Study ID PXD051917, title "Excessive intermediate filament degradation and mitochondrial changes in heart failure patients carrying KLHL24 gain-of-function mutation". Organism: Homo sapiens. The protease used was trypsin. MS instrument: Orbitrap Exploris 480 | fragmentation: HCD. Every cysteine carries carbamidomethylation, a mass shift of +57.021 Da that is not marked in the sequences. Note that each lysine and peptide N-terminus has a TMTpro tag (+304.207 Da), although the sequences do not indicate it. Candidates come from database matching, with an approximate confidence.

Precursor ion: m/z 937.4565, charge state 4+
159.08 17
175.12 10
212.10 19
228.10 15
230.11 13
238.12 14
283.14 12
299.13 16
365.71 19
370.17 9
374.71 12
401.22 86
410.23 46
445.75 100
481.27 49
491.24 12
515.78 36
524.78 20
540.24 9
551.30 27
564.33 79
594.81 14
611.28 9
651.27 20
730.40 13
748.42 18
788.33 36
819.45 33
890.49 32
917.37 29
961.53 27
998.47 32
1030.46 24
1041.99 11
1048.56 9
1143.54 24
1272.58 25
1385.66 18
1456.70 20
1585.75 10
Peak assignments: [(175.12, "y1 +R"), (491.24, "y4 +GVC"), (651.27, "y5 +C"), (788.33, "y6 +H"), (917.37, "y7 +E"), (1030.46, "y8 +L"), (1143.54, "y9 +L"), (1272.58, "y10 +E"), (1385.66, "y11 +L"), (1456.70, "y12 +A"), (1585.75, "y13 +E"), (998.47, "y19++"), (1041.99, "y20++ +S"), (564.33, "b3 +STA"), (748.42, "b5 +PS"), (819.45, "b6 +A"), (890.49, "b7 +A"), (961.53, "b8 +A"), (1048.56, "b9 +S"), (730.40, "b5-H2O"), (159.08, "internal SA"), (212.10, "internal SAA-H2O"), (230.11, "internal SAA"), (283.14, "internal PAGG")]
Rank 1: STAPSAAASASASAAASSPAGGGAEALELLEHCGVCR [99%]
Mods: only the fixed ones; Chemical formula: C147[13C]7H253N45[15N]2O57S2; Calculated mass: 3745.7960 Da; Share of listed intensity explained: 53%; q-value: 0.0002; Taxon: Homo sapiens; Neutral mass: 3745.797 Da